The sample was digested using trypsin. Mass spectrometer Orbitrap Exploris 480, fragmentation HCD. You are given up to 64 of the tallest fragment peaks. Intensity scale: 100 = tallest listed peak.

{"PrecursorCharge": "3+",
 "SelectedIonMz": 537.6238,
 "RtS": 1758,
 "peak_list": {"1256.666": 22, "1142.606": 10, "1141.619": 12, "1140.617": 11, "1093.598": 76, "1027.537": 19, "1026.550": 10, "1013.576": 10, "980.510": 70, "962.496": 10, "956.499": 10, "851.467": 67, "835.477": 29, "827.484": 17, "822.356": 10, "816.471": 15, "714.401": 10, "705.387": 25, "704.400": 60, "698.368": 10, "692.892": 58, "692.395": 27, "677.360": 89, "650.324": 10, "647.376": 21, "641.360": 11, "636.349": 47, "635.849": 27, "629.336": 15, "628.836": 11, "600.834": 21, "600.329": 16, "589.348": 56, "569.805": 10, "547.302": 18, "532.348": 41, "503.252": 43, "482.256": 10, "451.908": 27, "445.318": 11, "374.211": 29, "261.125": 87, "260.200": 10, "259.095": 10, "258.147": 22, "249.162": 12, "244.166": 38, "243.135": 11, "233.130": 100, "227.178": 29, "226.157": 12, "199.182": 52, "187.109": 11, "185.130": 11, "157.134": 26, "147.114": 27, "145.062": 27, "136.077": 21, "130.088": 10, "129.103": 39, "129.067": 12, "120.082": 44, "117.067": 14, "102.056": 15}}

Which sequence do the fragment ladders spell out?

The precursor appears at m/z 537.6238 with charge 3+; its neutral mass is 1609.850 Da.

y series, C-terminal end first, starting from the mass of water plus a proton (19.018):
y1 147.114: +128.096 = K
y2 260.200: +113.086 = L/I
y4 445.318: +185.118 = tentatively G + K, order unknown
y5 532.348: +87.030 = S
y6 647.376: +115.028 = D
y7 704.400: +57.024 = G
y8 851.467: +147.067 = F
y9 980.510: +129.043 = E
y10 1093.598: +113.088 = L/I
y11 1256.666: +163.068 = Y
How far from the last y ion to MH+? 354.19 = a stretch of undetermined residues

The b series goes from the N-terminus, and its starting value is a proton (1.007):
b2 145.062: +144.055 = tentatively G + S, order unknown
b3 258.147: +113.085 = L/I

b 258.147 plus y 1256.666 differs from the neutral mass plus two protons by 97.05 = P

Result: <gap 144.055>LPYLEFGDS<gap 185.118>LK, incomplete where a mass is shown. Leu and Ile weigh the same, so both are written L.

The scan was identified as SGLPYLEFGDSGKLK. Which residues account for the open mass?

Gap 144.055 -> SG (144.053)
Gap 185.118 -> GK (185.116)
Calculated mass 1609.835 Da; observed 1609.850 Da.

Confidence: 99%
Ion assignments: 677.360 -> y12^2+, 1093.598 -> y10, 980.510 -> y9, 851.467 -> y8, 704.400 -> y7, 120.082 -> F immonium, 503.252 -> internal-PYLE, 532.348 -> y5, 129.103 -> y1-H2O, 374.211 -> internal-LPY, 451.908 -> y12^3+, 145.062 -> b2, 147.114 -> y1, 1256.666 -> y11, 258.147 -> b3, 136.077 -> Y immonium, 647.376 -> y6, 547.302 -> y10^2+, 102.056 -> E immonium, 629.336 -> y11^2+ isotope, 117.067 -> a2, 628.836 -> y11^2+, 445.318 -> y4, 130.088 -> y1-NH3, 962.496 -> y9-H2O, 260.200 -> y2, 650.324 -> internal-PYLEF